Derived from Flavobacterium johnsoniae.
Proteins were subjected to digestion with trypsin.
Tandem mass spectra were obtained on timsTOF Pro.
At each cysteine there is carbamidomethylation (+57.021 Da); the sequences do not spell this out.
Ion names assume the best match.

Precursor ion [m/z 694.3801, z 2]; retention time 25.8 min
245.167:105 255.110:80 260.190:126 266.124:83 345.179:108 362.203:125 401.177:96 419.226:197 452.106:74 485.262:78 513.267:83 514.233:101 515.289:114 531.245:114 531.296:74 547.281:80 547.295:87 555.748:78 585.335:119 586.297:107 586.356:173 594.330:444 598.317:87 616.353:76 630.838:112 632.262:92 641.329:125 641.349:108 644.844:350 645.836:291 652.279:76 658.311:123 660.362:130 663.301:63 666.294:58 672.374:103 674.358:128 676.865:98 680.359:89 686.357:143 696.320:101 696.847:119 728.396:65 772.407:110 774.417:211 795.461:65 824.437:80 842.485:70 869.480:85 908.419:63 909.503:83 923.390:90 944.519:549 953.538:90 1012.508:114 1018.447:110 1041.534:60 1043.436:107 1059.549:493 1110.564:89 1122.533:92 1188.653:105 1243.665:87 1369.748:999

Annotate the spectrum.
  944.519 y9
  1059.549 y10
  594.330 y11 2+
  644.844 y12 2+
  774.417 y7
  419.226 y4
  660.362 y6
  362.203 y3
  345.179 y3-NH3
  401.177 QGTN internal
  1110.564 b11-NH3
  869.480 y8-H2O
  547.281 y5
  824.437 b8-NH3
  728.396 b7
  1041.534 y10-H2O

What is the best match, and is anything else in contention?
1. VTKDGLNLQGTNK (0.99)

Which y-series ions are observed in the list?
y3, y4, y5, y6, y7, y9, y10, y11 and y12.

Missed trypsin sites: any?
Total missed: 1 (after K3).